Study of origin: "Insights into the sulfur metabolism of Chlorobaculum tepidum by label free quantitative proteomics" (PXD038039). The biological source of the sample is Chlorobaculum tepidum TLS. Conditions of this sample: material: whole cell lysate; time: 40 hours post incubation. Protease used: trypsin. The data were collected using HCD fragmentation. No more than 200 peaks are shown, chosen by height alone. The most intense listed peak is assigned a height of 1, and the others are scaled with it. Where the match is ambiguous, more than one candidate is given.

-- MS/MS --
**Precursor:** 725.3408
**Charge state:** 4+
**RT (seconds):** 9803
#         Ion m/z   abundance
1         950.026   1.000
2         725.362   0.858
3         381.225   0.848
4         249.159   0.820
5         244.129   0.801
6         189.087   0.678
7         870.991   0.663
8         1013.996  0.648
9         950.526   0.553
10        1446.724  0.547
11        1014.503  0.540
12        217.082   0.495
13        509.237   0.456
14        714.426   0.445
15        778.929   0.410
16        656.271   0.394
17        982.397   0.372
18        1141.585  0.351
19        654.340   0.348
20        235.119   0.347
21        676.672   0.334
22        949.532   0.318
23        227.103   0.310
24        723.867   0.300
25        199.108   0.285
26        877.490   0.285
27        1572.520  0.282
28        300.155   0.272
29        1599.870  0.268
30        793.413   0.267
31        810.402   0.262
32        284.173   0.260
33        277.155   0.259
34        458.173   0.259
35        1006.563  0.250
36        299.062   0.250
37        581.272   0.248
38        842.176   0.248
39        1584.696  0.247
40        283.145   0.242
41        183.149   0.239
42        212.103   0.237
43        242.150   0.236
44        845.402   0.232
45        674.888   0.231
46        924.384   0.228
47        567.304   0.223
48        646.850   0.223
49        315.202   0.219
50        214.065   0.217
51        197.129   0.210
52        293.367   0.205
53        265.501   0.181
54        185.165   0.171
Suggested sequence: SEPTYFM[Oxidation]PPEWAPHASTWLSWPHK
Assignment confidence: very likely
Also possible: n/a
Theoretical neutral mass: 2897.3272 Da | Bond coverage: 8 of 23 | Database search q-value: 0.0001 | Species: Chlorobaculum tepidum | Observed mass: 2897.334 Da | Order not fixed by the main ion series: S1-E2, P3-M7, P8-A12, P13-A15, S16-L19, H23-K24
Fragment annotation: a2 (189.087), b2 (217.082), y2 (284.173), y3 (381.225), internal-YFM[Oxidation] (458.173), internal-PTYF (509.237), y4 (567.304), internal-PPEWA (581.272), y5 (654.340), internal-PTYFM[Oxidation] (656.271), y17^2 (1013.996), y17^2 M+1 (1014.503), y9 (1141.585), y12 (1446.724)